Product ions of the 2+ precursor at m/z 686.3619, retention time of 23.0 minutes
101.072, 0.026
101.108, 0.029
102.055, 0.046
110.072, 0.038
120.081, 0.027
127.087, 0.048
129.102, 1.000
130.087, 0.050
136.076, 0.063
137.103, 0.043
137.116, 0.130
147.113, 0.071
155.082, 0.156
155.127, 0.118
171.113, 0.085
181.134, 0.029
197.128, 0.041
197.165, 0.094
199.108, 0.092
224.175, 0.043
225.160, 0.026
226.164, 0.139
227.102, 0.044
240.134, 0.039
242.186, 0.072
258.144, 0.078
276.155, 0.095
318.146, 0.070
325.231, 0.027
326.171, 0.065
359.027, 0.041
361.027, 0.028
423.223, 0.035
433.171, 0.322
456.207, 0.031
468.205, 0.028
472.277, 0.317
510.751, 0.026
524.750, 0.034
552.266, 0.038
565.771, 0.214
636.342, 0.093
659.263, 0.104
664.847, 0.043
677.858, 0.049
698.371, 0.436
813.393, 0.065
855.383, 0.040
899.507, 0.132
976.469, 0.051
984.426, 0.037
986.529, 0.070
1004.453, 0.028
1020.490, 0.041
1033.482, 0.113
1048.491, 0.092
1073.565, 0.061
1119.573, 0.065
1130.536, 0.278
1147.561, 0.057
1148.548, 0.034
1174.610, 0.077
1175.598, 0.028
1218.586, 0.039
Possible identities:
  KIPGYDPEPVEK	confident
PTMs: none | Elemental formula: C63H98N14O20 | Share of listed intensity explained: 61% | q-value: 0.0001 | Protein match: Nucleolar MIF4G domain-containing protein 1 (NOM1, Q5C9Z4)
Interpreted peaks:
* 101.108 = a1
* 102.055 = E immonium
* 129.102 = y1-H2O
* 130.087 = y1-NH3
* 136.076 = Y immonium
* 147.113 = y1
* 224.175 = b2-H2O
* 225.160 = b2-NH3
* 242.186 = b2
* 258.144 = y2-H2O
* 276.155 = y2
* 318.146 = internal PGY
* 326.171 = internal EPV
* 423.223 = internal PEPV
* 433.171 = internal PGYD
* 472.277 = y4
* 552.266 = internal PEPVE
* 565.771 = y10++
* 659.263 = internal PGYDPE
* 698.371 = y6
* 813.393 = y7
* 976.469 = y8
* 1033.482 = y9
* 1130.536 = y10

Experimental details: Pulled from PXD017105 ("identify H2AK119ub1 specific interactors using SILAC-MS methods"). Sample source (organism): Homo sapiens. Conditions of this sample: strain: HEK293T; material: nuclear extract pull-down; extract: mononucleosome pull-down, in-gel digest; bait: H2AK119ub1 mononucleosome and unmodified H2A mononucleosome mixed. Peptides were generated by digestion with trypsin. Acquired on Q Exactive with HCD.